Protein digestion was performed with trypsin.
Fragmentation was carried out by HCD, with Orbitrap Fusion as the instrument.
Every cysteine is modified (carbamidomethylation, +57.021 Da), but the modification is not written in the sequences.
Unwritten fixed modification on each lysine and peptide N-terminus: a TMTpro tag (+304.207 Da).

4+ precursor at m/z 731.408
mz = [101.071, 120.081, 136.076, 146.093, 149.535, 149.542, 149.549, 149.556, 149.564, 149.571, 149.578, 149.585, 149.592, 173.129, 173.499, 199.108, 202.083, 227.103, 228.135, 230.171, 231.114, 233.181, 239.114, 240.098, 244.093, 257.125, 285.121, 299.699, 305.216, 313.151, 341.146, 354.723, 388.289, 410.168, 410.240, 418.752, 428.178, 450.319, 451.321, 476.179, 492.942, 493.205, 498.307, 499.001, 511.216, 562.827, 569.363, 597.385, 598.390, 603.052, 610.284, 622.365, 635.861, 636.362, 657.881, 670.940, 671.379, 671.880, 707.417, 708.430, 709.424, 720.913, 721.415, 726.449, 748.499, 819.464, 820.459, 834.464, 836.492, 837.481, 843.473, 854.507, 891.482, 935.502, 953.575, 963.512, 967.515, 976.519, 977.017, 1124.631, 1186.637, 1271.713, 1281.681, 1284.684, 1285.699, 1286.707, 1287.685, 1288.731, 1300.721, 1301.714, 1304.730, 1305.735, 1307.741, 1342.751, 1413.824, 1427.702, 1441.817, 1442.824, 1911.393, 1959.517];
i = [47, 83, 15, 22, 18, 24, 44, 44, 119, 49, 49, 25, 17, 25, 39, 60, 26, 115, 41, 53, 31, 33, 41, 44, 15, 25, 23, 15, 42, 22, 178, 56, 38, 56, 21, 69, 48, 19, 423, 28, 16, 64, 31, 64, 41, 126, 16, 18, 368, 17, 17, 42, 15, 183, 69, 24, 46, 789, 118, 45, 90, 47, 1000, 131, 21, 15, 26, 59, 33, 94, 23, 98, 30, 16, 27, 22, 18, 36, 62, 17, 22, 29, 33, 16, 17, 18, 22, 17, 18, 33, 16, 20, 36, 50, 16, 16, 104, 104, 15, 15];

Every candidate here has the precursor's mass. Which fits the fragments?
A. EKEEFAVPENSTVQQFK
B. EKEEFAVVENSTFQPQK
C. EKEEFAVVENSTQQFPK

EKEEFAVPENSTVQQFK, labeled A.

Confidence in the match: 99%
Fragment ions: Q immonium 101.071, F immonium 120.081, internal PE-28 199.108, internal NS 202.083, internal PE 227.103, internal VQ 228.135, internal EN 244.093, internal QQ 257.125, y2(2+) 299.699, cleaved tag 305.216, internal PEN 341.146, internal PENS 428.178, y1 451.321, b3(2+) 498.307, b4(2+) 562.827, y2 598.390, b5(2+) 636.362, b6(2+) 671.880, y3-17 709.424, b7(2+) 721.415, y3 726.449, b9(2+) 834.464, y4-18 836.492, y4-17 837.481, y4 854.507, b10(2+) 891.482, y5 953.575, b12-18(2+) 976.519, b12-17(2+) 977.017, b5 1271.713, b6 1342.751, a7 1413.824, b7 1441.817, b7 isotope 1442.824